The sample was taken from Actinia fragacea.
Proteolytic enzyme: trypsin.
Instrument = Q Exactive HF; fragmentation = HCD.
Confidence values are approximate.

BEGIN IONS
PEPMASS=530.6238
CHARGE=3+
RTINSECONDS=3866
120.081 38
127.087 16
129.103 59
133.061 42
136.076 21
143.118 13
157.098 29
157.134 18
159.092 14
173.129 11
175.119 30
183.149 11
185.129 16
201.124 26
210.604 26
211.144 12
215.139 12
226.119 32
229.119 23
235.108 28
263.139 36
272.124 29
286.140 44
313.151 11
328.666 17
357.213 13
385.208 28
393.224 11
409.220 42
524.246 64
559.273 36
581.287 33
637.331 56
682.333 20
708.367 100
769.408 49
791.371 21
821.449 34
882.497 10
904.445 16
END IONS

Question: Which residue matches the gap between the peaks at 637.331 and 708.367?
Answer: Spacing 71.036 -> alanine (A), residue mass 71.037.

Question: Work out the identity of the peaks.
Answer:
175.119: y1
409.220: y3
524.246: y4
637.331: y5
708.367: y6
821.449: y7
559.273: b5
328.666: b6 2+
769.408: b7
385.208: b7 2+
882.497: b8
313.151: b3-H2O
157.134: internal IA-CO
183.149: internal LP-CO
185.129: internal IA
201.124: internal DL-CO
211.144: internal LP
229.119: internal DL
235.108: internal SF
120.081: Imm-F

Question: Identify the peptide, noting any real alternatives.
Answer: SKN[+0.9840]DLPLIAIDSFR
How sure: 0.95